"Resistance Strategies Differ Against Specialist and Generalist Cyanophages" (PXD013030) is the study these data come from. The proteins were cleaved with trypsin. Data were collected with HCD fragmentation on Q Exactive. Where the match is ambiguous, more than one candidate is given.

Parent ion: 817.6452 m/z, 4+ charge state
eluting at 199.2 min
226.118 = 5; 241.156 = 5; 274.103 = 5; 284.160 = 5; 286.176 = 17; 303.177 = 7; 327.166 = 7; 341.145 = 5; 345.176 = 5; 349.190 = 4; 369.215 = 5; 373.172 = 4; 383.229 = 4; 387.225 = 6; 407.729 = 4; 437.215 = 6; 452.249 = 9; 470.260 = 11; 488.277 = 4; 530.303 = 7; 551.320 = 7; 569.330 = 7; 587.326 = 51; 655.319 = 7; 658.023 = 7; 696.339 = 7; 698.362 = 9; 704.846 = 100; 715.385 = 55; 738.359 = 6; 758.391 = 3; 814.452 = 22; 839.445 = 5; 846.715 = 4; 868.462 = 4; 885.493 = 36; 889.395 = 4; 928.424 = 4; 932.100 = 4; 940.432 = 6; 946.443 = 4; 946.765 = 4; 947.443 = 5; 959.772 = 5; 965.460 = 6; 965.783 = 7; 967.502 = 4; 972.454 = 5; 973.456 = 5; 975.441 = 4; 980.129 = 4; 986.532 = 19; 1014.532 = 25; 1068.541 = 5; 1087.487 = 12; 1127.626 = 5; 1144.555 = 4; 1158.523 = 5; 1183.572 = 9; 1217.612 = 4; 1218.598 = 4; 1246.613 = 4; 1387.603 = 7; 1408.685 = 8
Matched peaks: y2 303.177, y4 530.303, y5 587.326, y6 715.385, y7 814.452, y7++ 407.729, y8 885.493, y9 1014.532, y10 1127.626, b3 286.176, b4 387.225, b5 488.277, y6-NH3 698.362, y8-NH3 868.462, b4-H2O 369.215, b5-H2O 470.260, b6-H2O 569.330, b19-H2O++ 947.443
Best match: SVVTTVVTAADAAGRFPSQNDLEAVQGNIQR + an iron(III) ion in place of three protons (+52.911 Da) (site open)
Match probability: 40%
Measured neutral mass: 3266.552 Da